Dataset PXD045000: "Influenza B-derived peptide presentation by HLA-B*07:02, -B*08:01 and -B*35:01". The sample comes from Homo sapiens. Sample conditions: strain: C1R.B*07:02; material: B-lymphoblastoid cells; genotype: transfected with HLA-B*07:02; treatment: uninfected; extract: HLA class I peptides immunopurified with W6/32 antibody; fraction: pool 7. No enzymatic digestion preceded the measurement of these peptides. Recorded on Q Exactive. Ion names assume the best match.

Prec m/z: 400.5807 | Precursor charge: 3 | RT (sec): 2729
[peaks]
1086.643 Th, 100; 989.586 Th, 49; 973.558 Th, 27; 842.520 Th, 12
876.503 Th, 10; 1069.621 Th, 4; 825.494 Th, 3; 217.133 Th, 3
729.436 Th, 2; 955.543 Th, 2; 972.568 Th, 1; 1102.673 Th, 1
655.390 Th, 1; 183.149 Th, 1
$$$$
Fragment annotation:
y7 842.520
y8 989.586
y9 1086.643
y5-NH3 655.390
y7-NH3 825.494
y8-NH3 972.568
y9-NH3 1069.621
a2 183.149
Match: LPFGLVRREL
P(correct): 0.90
Chemical formula: C56H94N16O13
Mass error: +1.4 ppm
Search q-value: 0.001
Protein: Adhesion G protein-coupled receptor L2 (ADGRL2, O95490)
Position in protein: 31-40
Organism: Homo sapiens
Neutral mass: 1198.720 Da
Residues the ladder does not order: G4-L10